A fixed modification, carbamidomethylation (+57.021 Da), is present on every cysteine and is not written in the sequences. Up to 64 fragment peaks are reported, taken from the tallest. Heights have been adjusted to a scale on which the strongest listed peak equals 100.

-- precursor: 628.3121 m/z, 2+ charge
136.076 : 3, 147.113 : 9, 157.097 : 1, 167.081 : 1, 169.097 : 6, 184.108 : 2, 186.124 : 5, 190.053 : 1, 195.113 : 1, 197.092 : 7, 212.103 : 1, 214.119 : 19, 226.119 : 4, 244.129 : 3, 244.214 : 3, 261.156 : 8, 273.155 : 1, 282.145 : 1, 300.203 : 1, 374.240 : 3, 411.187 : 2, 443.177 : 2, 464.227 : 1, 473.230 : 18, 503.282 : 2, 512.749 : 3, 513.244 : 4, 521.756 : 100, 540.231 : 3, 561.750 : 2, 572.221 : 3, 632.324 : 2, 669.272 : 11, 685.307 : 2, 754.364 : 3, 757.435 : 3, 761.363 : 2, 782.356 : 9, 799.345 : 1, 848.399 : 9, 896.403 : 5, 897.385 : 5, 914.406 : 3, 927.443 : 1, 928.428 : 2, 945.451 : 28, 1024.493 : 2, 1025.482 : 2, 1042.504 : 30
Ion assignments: [(147.113, "y(1)"), (261.156, "y(2)"), (374.240, "y(3)"), (503.282, "y(4)"), (632.324, "y(5)"), (761.363, "y(6)"), (848.399, "y(7)"), (945.451, "y(8)"), (473.230, "y(8)++"), (1042.504, "y(9)"), (521.756, "y(9)++"), (214.119, "b(2)"), (244.129, "y(2)-NH3"), (927.443, "y(8)-H2O"), (928.428, "y(8)-NH3"), (464.227, "y(8)-H2O++"), (1024.493, "y(9)-H2O"), (1025.482, "y(9)-NH3"), (512.749, "y(9)-H2O++"), (513.244, "y(9)-NH3++"), (197.092, "b(2)-NH3"), (186.124, "a(2)"), (184.108, "NP-CO internal"), (195.113, "PP internal"), (212.103, "NP internal"), (282.145, "PPS internal"), (411.187, "PPSE internal"), (443.177, "PSEE internal"), (540.231, "PPSEE internal"), (572.221, "PSEEE internal"), (669.272, "PPSEEE internal"), (685.307, "PSEEEI internal")]
Peptide: VNPPSEEEINK, probability 99%
Molecular formula: C53H86N14O21; Mass error: +0.4 ppm; Matched intensity: 84%; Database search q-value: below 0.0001; Order not fixed by the main ion series: V1-N2

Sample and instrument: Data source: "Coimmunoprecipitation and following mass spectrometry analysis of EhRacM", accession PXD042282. The sample analysed here came from Entamoeba histolytica HM-1:IMSS. Recorded for this sample: strain: HM-1:IMSS; material: trophozoites; genotype: HA-EhRacM overexpression; treatment: DSP crosslinking; medium: BIS medium; extract: anti-HA co-immunoprecipitation eluate. The proteins were cleaved with trypsin. Data were collected on Orbitrap Fusion Lumos.